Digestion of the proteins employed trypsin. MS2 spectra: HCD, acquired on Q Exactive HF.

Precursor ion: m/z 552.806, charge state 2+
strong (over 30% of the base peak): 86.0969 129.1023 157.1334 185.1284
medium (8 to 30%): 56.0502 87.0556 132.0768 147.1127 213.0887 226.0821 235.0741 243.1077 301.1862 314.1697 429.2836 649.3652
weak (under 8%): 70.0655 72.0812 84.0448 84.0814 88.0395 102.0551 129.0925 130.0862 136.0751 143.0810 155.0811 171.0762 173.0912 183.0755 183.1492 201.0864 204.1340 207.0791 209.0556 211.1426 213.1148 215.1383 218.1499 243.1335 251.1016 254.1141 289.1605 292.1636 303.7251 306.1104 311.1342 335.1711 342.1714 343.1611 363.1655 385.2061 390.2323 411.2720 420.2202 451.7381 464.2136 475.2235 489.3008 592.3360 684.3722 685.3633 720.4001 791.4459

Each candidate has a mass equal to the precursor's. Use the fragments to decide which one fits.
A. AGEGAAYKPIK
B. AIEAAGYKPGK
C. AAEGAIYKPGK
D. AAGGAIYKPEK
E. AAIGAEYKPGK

AIEAAGYKPGK, choice B. Per candidate, the matched b and y ions number 1 for A, 11 for B, 6 for C, 2 for D and 6 for E.

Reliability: 0.99
Ion assignments: 70.0655 = immonium P, 84.0448 = immonium E-H2O, 84.0814 = immonium K-NH3, 86.0969 = immonium L/I, 102.0551 = immonium E, 129.1023 = y1-H2O, 130.0862 = y1-NH3, 136.0751 = immonium Y, 143.0810 = int. AA, 147.1127 = y1, 155.0811 = int. PG, 157.1334 = a2, 173.0912 = int. EA-CO, 183.0755 = int. EA-H2O, 185.1284 = b2, 201.0864 = int. EA, 204.1340 = y2, 215.1383 = int. IE-CO, 243.1335 = int. IE, 292.1636 = int. YK, 301.1862 = y3, 314.1697 = b3, 363.1655 = int. AAGY, 385.2061 = b4, 411.2720 = y4-H2O, 420.2202 = int. AGYK, 429.2836 = y4, 451.7381 = y9-H2O^2, 592.3360 = y5, 649.3652 = y6, 720.4001 = y7, 791.4459 = y8